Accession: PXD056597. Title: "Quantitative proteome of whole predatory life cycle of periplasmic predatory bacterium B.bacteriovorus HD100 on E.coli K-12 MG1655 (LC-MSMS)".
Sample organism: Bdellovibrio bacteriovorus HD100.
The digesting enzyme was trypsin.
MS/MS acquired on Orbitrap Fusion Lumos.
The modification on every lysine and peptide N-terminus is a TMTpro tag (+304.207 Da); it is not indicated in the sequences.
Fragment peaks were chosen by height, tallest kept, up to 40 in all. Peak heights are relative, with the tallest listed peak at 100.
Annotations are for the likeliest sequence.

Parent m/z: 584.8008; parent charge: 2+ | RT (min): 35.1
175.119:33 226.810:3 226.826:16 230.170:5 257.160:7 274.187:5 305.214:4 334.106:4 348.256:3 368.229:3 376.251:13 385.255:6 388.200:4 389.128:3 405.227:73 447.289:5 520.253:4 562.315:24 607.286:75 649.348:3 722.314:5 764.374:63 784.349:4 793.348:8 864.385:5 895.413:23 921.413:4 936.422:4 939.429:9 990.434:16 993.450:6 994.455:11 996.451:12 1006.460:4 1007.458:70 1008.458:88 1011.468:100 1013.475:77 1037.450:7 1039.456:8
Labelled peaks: 175.119 (y1), 274.187 (y2), 405.227 (y3), 520.253 (y4), 607.286 (y5), 722.314 (y6), 793.348 (y7), 376.251 (b1), 447.289 (b2), 562.315 (b3), 649.348 (b4), 764.374 (b5), 895.413 (b6), 257.160 (y2-NH3), 388.200 (y3-NH3), 348.256 (a1), 334.106 (SDM internal), 389.128 (ADSD internal), 305.214 (whole tag)
What it could be:
1) AADSDMVR 99%
Mods: only the fixed ones | Chemical formula: C41[13C]7H82N12[15N]2O17S | Explained intensity: 44% | Cleavages seen: 7 of 7 | Protein's organism: Bdellovibrio bacteriovorus